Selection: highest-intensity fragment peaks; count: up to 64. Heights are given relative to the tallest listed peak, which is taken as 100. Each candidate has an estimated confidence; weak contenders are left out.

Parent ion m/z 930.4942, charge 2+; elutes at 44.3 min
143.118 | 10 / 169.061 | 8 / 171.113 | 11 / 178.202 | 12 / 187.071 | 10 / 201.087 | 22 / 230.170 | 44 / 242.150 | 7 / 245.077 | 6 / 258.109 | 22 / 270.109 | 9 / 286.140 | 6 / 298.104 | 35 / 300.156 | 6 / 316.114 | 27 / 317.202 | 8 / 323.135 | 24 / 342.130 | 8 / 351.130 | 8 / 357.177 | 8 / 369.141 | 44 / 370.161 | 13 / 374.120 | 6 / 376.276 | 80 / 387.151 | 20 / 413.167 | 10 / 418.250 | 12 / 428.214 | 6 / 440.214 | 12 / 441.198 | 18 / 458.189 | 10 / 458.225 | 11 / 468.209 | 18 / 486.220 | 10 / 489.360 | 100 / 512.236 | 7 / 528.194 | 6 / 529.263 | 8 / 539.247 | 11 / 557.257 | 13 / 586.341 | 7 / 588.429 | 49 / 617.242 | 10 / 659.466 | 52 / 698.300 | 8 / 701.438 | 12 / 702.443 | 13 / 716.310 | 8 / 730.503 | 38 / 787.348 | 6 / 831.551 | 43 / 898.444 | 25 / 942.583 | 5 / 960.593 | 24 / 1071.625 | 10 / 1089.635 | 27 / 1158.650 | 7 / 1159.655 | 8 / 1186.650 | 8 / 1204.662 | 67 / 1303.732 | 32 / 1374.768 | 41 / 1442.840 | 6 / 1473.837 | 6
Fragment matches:
m/z 376.28: y1+ +K[TMT6plex]
m/z 489.36: y2+ +L
m/z 588.43: y3+ +V
m/z 659.47: y4+ +A
m/z 730.50: y5+ +A
m/z 831.55: y6+ +T
m/z 960.59: y7+ +E
m/z 1089.64: y8+ +E
m/z 1204.66: y9+ +D
m/z 1303.73: y10+ +V
m/z 1374.77: y11+ +A
m/z 1473.84: y12+ +V
m/z 187.07: b2+ +EG
m/z 316.11: b3+ +E
m/z 387.15: b4+ +A
m/z 486.22: b5+ +V
m/z 557.26: b6+ +A
m/z 942.58: y7-H2O+
m/z 1071.63: y8-H2O+
m/z 1186.65: y9-H2O+
m/z 169.06: b2-H2O+
m/z 298.10: b3-H2O+
m/z 369.14: b4-H2O+
m/z 468.21: b5-H2O+
m/z 539.25: b6-H2O+
m/z 458.23: a5+
m/z 529.26: a6+
m/z 143.12: internal AV-CO
m/z 171.11: internal AV
m/z 201.09: internal EA
m/z 242.15: internal AVA
m/z 245.08: internal DE
m/z 258.11: internal GEA
m/z 286.14: internal AVD
m/z 300.16: internal EAV
m/z 357.18: internal GEAV
m/z 374.12: internal DEE
m/z 230.17: tag ion
Proposed sequence: EGEAVAVDEETAAVLK[TMT6plex] (99%)
Mods: a TMT 6/10/11-plex tag on K16
Molecular formula: C77[13C]4H135N18[15N]O30
Precursor error: +0.6 ppm
Bond coverage: 14 of 15
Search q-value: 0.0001
From protein: Arsenite methyltransferase (As3mt, Q91WU5)
Taxon: Mus musculus
Precursor neutral mass: 1858.974 Da
Order not fixed by the main ion series: E1-G2

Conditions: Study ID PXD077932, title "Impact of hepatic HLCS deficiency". Organism(s): Mus musculus. Sample conditions: run type: fraction series; material: liver; genotype: Hlcs floxed; time: 24 h fasted; tmt mix: eGFP-injected control and iCre-injected Hlcs liver knockout; fraction: 2. The proteins were cleaved with trypsin. Acquisition details: instrument Orbitrap Fusion Lumos, fragmentation HCD.